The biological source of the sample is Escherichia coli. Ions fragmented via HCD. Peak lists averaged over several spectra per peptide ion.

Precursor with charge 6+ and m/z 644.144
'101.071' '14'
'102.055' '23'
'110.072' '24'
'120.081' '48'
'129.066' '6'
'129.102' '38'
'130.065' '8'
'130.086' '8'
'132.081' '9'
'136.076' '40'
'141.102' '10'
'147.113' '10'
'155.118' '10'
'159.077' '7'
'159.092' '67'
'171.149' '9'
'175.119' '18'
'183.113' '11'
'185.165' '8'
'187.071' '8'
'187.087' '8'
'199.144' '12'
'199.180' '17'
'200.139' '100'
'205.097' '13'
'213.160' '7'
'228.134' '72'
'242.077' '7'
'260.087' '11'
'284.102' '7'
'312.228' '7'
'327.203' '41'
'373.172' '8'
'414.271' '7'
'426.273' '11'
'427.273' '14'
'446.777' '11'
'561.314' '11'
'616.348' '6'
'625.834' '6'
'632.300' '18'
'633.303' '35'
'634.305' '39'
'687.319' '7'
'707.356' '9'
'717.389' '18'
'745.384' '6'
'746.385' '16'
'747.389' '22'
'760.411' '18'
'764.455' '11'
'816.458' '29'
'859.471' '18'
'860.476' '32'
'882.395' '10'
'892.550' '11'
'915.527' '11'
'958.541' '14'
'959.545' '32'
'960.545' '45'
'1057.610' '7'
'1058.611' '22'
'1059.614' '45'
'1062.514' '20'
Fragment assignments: 147.113 = y1 +K; 414.271 = y4 +PAV; 764.455 = y7 +GHR; 892.550 = y8 +K; 446.777 = y8++; 561.314 = y11++ +GGN(+0.98); 625.834 = y12++ +E; 205.097 = b2 +FG; 687.319 = b14++; 129.102 = y1-H2O; 130.086 = y1-NH3; 187.087 = b2-H2O; 101.071 = Imm-Q; 102.055 = Imm-E; 110.072 = Imm-H; 120.081 = Imm-F; 136.076 = Imm-Y; 159.092 = Imm-W
Interpretation: FGSSISGSHVAIDDIEGAWNSSTQYEGGN(+0.98)KGHRPAVK (good, 85%); alternatively none of these (speculative, 15%)
PTMs: deamidation on N29 | Chemical formula: C166H251N49O58 | Cleavages seen: 8 of 36 | Protein match: Glutamine synthetase (glnA, P0A9C5) | Location: 141-177